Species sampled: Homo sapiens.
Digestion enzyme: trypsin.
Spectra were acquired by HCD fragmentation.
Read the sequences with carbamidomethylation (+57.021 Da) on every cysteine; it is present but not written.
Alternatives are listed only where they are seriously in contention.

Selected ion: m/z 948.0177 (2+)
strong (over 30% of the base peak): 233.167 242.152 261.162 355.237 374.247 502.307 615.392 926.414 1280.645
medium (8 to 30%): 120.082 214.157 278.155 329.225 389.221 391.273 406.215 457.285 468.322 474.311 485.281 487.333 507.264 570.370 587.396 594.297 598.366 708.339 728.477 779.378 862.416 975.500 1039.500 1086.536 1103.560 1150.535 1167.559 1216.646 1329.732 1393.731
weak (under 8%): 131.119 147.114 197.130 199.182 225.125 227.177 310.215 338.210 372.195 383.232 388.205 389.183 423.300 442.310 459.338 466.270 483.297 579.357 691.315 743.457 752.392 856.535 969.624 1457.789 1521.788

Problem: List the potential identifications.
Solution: {"FLIQILQLM(+15.99)ANSTQMK": "99%"}

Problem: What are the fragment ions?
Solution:
  261.162 b2
  242.152 internal IQ
  233.167 a2
  502.307 b4
  355.237 internal LIQ
  374.247 b3
  1280.645 y11
  926.414 y8
  615.392 b5
  1039.500 y9
  779.378 y7
  1216.646 y11-CH4SO
  1167.559 y10
  862.416 y8-CH4SO
  975.500 y9-CH4SO
  708.339 y6
  594.297 y5
  120.082 immonium F
  485.281 b4-NH3
  1103.560 y10-CH4SO
  507.264 y4
  278.155 y2
  214.157 internal IQ-CO
  1393.731 y12
  468.322 internal LIQI
  1150.535 y10-NH3
  587.396 a5
  1329.732 y12-CH4SO
  598.366 b5-NH3
  728.477 b6
  406.215 y3
  474.311 a4
  227.177 internal LI
  147.114 y1
  856.535 b7
  388.205 y3-H2O
  752.392 y13-H2O++
  1521.788 y13
  199.182 internal LI-CO
  483.297 internal QILQ
  1457.789 y13-CH4SO
  969.624 b8
  691.315 y6-NH3

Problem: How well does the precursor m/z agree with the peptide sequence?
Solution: Compared with the calculated m/z (948.0101), the error amounts to +8.0 ppm.

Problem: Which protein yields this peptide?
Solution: N-alpha-acetyltransferase 40 (NAA40, Q86UY6), residues 154 to 169.